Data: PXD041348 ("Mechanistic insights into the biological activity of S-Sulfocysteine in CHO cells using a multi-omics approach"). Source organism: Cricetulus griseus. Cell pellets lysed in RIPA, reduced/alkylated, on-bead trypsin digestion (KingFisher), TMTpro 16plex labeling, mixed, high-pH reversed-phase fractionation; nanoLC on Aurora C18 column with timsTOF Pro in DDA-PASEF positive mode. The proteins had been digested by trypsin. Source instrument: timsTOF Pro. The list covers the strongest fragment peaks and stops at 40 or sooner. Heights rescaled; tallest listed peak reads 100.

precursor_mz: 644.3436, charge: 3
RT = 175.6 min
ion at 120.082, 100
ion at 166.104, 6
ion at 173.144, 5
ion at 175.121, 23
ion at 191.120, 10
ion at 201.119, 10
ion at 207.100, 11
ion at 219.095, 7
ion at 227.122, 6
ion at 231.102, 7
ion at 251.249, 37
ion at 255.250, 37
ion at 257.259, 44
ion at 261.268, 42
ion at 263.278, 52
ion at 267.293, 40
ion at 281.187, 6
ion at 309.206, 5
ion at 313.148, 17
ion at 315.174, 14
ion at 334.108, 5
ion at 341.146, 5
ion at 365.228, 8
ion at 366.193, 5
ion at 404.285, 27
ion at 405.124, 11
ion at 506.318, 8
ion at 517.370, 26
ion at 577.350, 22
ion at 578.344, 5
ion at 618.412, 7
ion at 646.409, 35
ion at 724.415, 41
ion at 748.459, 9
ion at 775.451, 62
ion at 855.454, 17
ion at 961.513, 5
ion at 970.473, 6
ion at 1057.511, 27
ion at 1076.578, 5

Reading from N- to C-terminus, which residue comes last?
Arginine, i.e. R.

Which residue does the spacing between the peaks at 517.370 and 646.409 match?
The residue mass of glutamate (E) is 129.043, which matches the gap of 129.039.

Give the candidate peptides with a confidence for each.
[TMTpro]-VIEEVSDMFAFIAR
Estimated confidence: 99%

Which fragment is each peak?
120.082 is imm(F) | 775.451 is b4 | 724.415 is y6 | 646.409 is b3 | 1057.511 is y9 | 404.285 is b1 | 517.370 is b2 | 175.121 is y1 | 577.350 is y5 | 855.454 is y7 | 506.318 is y4 | 618.412 is a3 | 970.473 is y8 | 334.108 is internal SDM | 1076.578 is b7

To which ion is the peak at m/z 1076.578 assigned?
m/z 1076.578 is b7: the first 7 residues (VIEEVSD), charge 1+.

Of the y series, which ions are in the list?
y1, y4, y5, y6, y7, y8 and y9.

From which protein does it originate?
Prolyl endopeptidase (Prep, A0A9J7FDP9), residues 718 to 731; number of other genes with the same peptide: 1.